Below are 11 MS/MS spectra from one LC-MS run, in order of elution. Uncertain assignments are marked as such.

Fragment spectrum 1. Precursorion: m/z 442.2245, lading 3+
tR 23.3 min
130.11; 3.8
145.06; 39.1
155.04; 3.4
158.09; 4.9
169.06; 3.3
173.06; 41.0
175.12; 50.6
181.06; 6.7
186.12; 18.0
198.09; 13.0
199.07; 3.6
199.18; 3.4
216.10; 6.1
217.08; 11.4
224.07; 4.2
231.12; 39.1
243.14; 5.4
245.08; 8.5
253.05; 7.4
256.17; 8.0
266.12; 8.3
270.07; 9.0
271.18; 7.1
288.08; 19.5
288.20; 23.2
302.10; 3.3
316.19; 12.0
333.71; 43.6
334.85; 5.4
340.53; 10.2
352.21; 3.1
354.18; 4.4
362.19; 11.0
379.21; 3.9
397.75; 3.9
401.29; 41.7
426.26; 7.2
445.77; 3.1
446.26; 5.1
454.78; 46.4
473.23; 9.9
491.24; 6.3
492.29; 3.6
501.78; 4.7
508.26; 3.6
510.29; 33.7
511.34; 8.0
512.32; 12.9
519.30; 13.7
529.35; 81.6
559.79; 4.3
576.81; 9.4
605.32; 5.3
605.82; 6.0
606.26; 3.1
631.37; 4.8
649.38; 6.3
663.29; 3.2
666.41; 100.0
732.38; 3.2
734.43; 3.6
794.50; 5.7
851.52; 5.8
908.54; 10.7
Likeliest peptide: DGDEGGKHQLIR
Confidence: 99%
Protein match: 23 kDa subunit of oxygen evolving system of photosystem II (KK1_005944, A0A151U238)
Identified fragments: 145.06 a2, 155.04 b2-H2O, 158.09 y1-NH3, 173.06 b2, 175.12 y1, 186.12 int(GK), 217.08 int(DE-CO), 243.14 int(GGK), 245.08 int(DE), 266.12 int(HQ), 270.07 b3-H2O, 271.18 y2-NH3, 288.08 b3, 288.20 y2, 302.10 int(GDE), 333.71 y5++, 379.21 int(HQL), 397.75 y6++, 401.29 y3, 426.26 y7++, 446.26 y8-NH3++, 454.78 y8++, 492.29 int(HQLI), 510.29 y9-H2O++, 511.34 y4-H2O, 512.32 y4-NH3, 519.30 y9++, 529.35 y4, 576.81 y10++, 605.32 y11++, 605.82 y11++ 13C, 649.38 y5-NH3, 666.41 y5, 794.50 y6, 851.52 y7, 908.54 y8

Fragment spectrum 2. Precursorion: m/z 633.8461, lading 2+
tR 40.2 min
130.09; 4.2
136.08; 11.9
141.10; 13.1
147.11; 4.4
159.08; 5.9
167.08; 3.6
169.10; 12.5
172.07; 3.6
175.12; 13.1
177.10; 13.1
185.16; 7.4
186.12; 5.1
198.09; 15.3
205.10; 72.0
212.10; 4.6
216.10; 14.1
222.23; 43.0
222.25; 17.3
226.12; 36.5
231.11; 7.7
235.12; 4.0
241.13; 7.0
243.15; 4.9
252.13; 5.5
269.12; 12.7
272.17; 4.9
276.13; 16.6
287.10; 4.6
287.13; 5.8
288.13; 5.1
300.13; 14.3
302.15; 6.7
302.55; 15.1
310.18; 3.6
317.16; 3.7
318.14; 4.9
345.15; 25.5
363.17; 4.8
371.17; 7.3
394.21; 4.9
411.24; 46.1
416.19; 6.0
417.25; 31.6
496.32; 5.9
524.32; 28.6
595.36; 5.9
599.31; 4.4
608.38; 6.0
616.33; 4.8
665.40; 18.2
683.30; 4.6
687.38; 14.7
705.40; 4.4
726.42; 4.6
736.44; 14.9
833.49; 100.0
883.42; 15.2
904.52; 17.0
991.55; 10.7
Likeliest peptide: FGASAPAGK(cam)IYK
Confidence: 70%
Close rivals: something else - 30%
Identified fragments: 130.09 y1-NH3, 136.08 Y immonium, 141.10 int(AP-CO), 147.11 y1, 159.08 int(AS), 169.10 int(AP), 177.10 a2, 198.09 int(GAS-H2O), 205.10 b2, 216.10 int(GAS), 226.12 int(PAG), 243.15 int(GK(cam)), 276.13 b3, 287.13 int(GASA), 310.18 y2, 345.15 b4-H2O, 363.17 b4, 411.24 int(PAGK(cam)), 416.19 b5-H2O, 417.25 y7++, 524.32 int(PAGK(cam)I), 608.38 y4, 665.40 y5, 687.38 int(PAGK(cam)IY), 736.44 y6, 833.49 y7, 904.52 y8, 991.55 y9

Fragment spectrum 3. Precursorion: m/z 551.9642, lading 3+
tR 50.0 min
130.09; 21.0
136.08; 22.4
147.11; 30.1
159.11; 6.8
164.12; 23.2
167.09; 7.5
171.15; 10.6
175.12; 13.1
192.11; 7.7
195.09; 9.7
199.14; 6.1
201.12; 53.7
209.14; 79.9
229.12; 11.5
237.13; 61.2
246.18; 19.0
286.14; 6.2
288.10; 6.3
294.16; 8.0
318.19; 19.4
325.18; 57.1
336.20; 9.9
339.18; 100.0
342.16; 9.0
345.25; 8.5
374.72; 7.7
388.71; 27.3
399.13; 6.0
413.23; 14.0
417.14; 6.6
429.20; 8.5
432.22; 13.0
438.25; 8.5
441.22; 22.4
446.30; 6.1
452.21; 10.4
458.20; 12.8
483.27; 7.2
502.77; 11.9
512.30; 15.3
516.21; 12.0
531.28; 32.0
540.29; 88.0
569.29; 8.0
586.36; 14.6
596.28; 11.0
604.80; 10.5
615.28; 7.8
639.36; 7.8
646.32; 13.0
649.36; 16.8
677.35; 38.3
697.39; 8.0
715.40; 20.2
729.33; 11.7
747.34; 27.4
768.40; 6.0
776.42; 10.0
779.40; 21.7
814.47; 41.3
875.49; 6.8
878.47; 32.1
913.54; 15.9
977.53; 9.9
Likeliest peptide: HVVFGHVIDGMDVVK at M+2
Confidence: 90%
Protein match: Peptidyl-prolyl cis-trans isomerase (KK1_010980, A0A151TXG5)
Identified fragments: 130.09 y1-NH3, 147.11 y1, 167.09 int(GH-CO), 171.15 int(VV-CO), 195.09 int(GH), 199.14 int(VV), 201.12 int(ID-CO), 209.14 a2, 229.12 int(ID), 237.13 b2, 246.18 y2, 286.14 int(IDG), 294.16 int(GHV), 318.19 b3-H2O, 336.20 b3, 339.18 b6++, 342.16 int(FGH), 345.25 y3, 388.71 b7++, 441.22 int(VFGH), 483.27 b4, 502.77 b9++, 512.30 a5, 531.28 b10++, 540.29 b5, 649.36 a6, 677.35 b6, 776.42 b7

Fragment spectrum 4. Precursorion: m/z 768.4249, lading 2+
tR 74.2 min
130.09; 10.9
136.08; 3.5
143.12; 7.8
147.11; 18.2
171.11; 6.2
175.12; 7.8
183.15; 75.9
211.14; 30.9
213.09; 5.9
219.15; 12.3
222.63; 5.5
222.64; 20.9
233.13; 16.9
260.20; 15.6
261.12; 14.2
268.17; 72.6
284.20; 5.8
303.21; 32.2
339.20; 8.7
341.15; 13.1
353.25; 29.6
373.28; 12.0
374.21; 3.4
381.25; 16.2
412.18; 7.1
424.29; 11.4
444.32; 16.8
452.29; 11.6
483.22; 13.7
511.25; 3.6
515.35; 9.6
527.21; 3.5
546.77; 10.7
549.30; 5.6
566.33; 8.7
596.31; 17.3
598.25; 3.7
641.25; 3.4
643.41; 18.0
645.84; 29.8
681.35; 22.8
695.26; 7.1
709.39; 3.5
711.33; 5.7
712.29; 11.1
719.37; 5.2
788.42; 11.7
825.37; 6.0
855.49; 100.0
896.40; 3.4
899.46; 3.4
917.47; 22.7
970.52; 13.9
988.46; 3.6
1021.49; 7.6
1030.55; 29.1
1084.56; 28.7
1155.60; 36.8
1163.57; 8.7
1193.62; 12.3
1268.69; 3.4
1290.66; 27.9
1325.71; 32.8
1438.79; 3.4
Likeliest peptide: PLGLANDPDQAALLK
Confidence: 99%
Identified fragments: 130.09 y1-NH3, 143.12 int(LG-CO), 147.11 y1, 171.11 int(LG), 183.15 a2, 211.14 b2, 213.09 int(DP), 260.20 y2, 268.17 b3, 284.20 int(LGL), 341.15 int(PDQ), 353.25 a4, 373.28 y3, 381.25 b4, 412.18 int(PDQA), 424.29 a5, 444.32 y4, 452.29 b5, 483.22 int(PDQAA), 515.35 y5, 549.30 b6-NH3, 566.33 b6, 596.31 int(PDQAAL), 643.41 y6, 681.35 b7, 855.49 y8, 970.52 y9, 1021.49 b10, 1084.56 y10, 1155.60 y11, 1163.57 b12, 1268.69 y12, 1325.71 y13, 1438.79 y14

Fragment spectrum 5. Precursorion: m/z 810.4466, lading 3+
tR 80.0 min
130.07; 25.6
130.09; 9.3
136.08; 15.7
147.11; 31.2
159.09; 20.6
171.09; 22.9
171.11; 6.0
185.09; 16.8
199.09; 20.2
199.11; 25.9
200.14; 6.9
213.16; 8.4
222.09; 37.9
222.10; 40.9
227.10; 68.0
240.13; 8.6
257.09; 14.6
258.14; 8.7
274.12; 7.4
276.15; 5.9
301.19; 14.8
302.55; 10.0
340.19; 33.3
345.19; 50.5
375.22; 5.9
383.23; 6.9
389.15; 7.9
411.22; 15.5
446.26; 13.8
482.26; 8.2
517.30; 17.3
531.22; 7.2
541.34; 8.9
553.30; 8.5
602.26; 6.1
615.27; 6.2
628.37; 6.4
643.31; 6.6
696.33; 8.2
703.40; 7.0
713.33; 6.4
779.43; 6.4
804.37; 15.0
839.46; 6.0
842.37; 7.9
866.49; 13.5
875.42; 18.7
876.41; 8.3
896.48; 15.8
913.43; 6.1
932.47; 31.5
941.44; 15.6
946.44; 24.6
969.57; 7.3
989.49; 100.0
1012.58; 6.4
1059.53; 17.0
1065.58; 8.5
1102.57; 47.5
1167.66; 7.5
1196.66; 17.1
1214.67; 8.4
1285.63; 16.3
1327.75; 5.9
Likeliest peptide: KLADLSGK(carb)GVTTIIGGGDSVAAVEK
Confidence: 90%
Protein match: Phosphoglycerate kinase (KK1_046179, A0A151QRT5)
Identified fragments: 130.09 y1-NH3, 147.11 y1, 258.14 y2-H2O, 276.15 y2, 375.22 y3, 411.22 b4-NH3, 446.26 y4, 517.30 y5, 541.34 b5, 628.37 b6, 703.40 y7, 839.46 b8-NH3, 896.48 b9-NH3, 932.47 y10, 989.49 y11, 1012.58 b10, 1102.57 y12, 1196.66 b12-H2O, 1214.67 b12, 1327.75 b13

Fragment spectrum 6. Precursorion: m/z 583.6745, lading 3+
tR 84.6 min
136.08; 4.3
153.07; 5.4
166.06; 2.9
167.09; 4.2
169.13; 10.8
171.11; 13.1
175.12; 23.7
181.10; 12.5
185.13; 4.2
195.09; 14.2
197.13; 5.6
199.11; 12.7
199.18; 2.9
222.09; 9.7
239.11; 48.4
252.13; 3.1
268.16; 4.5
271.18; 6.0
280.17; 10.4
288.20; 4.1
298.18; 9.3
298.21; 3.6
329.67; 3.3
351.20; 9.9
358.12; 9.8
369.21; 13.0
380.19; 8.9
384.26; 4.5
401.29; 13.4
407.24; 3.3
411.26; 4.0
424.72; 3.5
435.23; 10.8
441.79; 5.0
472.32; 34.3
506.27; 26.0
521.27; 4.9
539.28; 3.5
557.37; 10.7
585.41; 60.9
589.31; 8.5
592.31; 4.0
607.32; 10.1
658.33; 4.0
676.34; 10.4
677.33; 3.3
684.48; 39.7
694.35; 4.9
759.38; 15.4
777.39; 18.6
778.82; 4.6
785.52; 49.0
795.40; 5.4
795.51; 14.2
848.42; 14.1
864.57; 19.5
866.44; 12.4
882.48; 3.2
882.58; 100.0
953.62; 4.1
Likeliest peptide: THPVATSTAPTVLALLR at M+1
Confidence: 99%
Protein match: Glutamyl-tRNA(Gln) amidotransferase subunit A (KK1_007022, A0A151U4X2)
Identified fragments: 169.13 int(PV-CO), 171.11 int(VA), 175.12 y1, 181.10 int(PT-H2O), 185.13 int(LA), 197.13 int(PV), 199.11 int(PT), 239.11 b2, 268.16 int(PVA), 271.18 y2-NH3, 280.17 int(PTV-H2O), 288.20 y2, 298.18 int(PTV), 298.21 int(LAL), 369.21 int(PVAT), 384.26 y3-NH3, 401.29 y3, 407.24 a4, 411.26 int(PTVL), 424.72 b9-H2O++, 435.23 b4, 441.79 y8++, 472.32 y4, 506.27 b5, 585.41 y5, 589.31 b6-H2O, 607.32 b6, 676.34 b7-H2O, 684.48 y6, 694.35 b7, 777.39 b8-H2O, 785.52 y7, 795.40 b8, 848.42 b9-H2O, 864.57 y8-H2O, 866.44 b9, 882.58 y8, 953.62 y9

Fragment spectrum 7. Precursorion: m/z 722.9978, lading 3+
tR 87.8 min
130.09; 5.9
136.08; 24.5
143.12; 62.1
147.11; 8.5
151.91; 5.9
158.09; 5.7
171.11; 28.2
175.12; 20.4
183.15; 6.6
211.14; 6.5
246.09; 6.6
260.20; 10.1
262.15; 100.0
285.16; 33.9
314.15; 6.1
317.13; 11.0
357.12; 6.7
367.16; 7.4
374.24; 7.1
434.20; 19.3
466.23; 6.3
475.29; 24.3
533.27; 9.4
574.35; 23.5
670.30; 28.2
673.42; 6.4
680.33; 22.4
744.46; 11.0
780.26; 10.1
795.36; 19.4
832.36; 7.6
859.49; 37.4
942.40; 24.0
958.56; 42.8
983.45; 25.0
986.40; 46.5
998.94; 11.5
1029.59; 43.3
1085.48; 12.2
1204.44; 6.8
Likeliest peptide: GILGYTEDDVVSTDFVGDSR + a sodium ion in place of a proton (+21.982 Da) (site open)
Confidence: 90%
Identified fragments: 136.08 Y immonium, 143.12 a2, 158.09 y1-NH3, 171.11 b2, 175.12 y1, 262.15 y2, 434.20 y4, 533.27 y5, 680.33 y6, 795.36 y7, 832.36 y15++, 942.40 y17++, 983.45 y9, 986.40 b9, 998.94 y18++, 1085.48 b10

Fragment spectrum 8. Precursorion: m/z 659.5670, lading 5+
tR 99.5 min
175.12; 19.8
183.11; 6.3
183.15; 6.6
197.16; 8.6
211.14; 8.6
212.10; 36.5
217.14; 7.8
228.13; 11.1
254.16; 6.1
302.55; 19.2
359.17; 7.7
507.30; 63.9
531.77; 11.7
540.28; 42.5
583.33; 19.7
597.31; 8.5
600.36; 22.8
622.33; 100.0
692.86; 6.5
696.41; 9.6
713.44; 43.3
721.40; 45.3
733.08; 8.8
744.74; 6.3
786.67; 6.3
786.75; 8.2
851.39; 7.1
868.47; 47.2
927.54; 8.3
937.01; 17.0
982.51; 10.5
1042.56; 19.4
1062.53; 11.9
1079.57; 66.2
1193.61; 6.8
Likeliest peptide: KLMLNLVDDLQHNKPLILNPNFVDGFKR at M+2
Confidence: 85%
Close rivals: something else - 15%
Protein match: Aminopeptidase N (KK1_011902, A0A151TF15)
Identified fragments: 175.12 y1, 183.15 int(PL-CO), 211.14 int(PL), 212.10 int(NP), 228.13 int(LN), 254.16 y4++, 359.17 int(MLN), 507.30 y4, 531.77 y9-NH3++, 540.28 y9++, 583.33 b5-NH3, 597.31 y10++, 600.36 b5, 622.33 y5, 696.41 b6-NH3, 713.44 b6, 721.40 y6, 868.47 y7, 927.54 b8, 937.01 b16++, 982.51 y8, 1042.56 b9, 1062.53 y9-NH3, 1079.57 y9, 1193.61 y10

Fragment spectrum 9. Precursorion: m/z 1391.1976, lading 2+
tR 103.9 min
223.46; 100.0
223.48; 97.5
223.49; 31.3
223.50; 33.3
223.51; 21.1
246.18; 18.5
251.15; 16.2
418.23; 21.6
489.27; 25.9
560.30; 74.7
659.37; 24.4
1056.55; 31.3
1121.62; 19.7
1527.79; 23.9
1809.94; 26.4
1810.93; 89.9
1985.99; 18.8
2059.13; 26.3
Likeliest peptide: LEPDGNGISSPSVNSGFFTTLVAAGDVK at M+2
Confidence: 90%
Protein match: Inactive purple acid phosphatase 29 (KK1_038952, A0A151RB47)
Identified fragments: 246.18 y2, 418.23 y4, 489.27 y5, 560.30 y6, 659.37 y7, 1121.62 y11, 1809.94 y18, 1810.93 y18 13C

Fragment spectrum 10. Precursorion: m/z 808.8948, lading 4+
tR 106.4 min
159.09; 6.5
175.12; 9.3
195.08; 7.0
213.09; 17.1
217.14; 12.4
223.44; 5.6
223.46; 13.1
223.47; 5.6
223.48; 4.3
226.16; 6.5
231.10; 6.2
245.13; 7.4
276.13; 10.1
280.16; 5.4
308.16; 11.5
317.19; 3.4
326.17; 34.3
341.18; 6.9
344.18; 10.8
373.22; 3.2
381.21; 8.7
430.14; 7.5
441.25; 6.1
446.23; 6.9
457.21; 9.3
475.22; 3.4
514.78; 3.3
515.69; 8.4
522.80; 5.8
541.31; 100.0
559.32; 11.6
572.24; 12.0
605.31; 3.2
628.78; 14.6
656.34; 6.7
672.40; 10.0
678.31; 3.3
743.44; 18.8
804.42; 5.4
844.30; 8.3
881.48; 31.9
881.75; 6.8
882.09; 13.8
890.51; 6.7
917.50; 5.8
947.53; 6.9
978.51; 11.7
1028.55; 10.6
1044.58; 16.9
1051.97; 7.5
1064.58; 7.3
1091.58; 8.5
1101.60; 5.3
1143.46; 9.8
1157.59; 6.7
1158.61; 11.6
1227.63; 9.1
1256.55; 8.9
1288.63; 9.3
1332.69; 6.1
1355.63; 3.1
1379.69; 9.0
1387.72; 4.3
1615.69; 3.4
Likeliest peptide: ETIMLPGC(cam)DYNHWLIVMEFPKDPAPTR at M+2
Confidence: 99%
Protein match: MORF/ORRM1/DAG-like MORF domain-containing protein (KK1_029825, A0A151S0W7)
Identified fragments: 159.09 W immonium, 175.12 y1, 213.09 b2-H2O, 217.14 int(IM-CO), 226.16 int(PK), 231.10 b2, 245.13 int(IM), 326.17 b3-H2O, 341.18 int(PKD), 344.18 b3, 373.22 y3, 430.14 int(PGC(cam)D), 441.25 y8++, 457.21 b4-H2O, 475.22 b4, 514.78 y9++, 541.31 y5, 656.34 y6, 881.48 y8, 881.75 y22+++, 882.09 y22+++ 13C, 1028.55 y9, 1157.59 y10, 1288.63 y11

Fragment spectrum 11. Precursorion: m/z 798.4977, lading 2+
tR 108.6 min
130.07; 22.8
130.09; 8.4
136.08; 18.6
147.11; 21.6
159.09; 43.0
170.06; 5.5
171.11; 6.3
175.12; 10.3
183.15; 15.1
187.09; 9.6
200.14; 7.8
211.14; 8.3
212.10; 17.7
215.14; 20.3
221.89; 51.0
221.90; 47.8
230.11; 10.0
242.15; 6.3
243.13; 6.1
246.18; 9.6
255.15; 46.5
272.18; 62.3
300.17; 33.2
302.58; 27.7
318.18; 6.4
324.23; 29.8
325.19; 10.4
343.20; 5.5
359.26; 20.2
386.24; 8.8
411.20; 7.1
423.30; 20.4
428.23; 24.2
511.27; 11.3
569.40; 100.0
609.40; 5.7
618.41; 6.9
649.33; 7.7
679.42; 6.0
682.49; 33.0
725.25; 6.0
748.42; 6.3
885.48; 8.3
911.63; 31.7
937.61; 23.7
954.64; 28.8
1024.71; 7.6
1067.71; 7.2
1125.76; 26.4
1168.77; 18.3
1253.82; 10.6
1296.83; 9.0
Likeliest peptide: WLQTITK(carb)LPILVK
Confidence: 90%
Protein match: (S)-2-hydroxy-acid oxidase (KK1_014425, A0A151SW34)
Identified fragments: 130.09 y1-NH3, 147.11 y1, 159.09 W immonium, 183.15 int(LP-CO), 211.14 int(LP), 212.10 int(QT-H2O), 215.14 int(TI), 230.11 int(QT), 242.15 int(LQ), 246.18 y2, 272.18 a2, 300.17 b2, 324.23 int(LPI), 325.19 int(LQT-H2O), 343.20 int(LQT), 359.26 y3, 386.24 int(ITK(carb)), 411.20 b3-NH3, 423.30 int(PILV), 428.23 b3, 511.27 b4-H2O, 569.40 y5, 682.49 y6, 937.61 y8-NH3, 954.64 y8, 1067.71 y9, 1168.77 y10, 1296.83 y11

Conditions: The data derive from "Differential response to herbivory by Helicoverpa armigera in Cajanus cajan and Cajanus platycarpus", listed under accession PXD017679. The sample originates from Cajanus cajan. Sample conditions: material: leaf. Cleaved with trypsin. Tandem mass spectra were obtained on Q Exactive HF.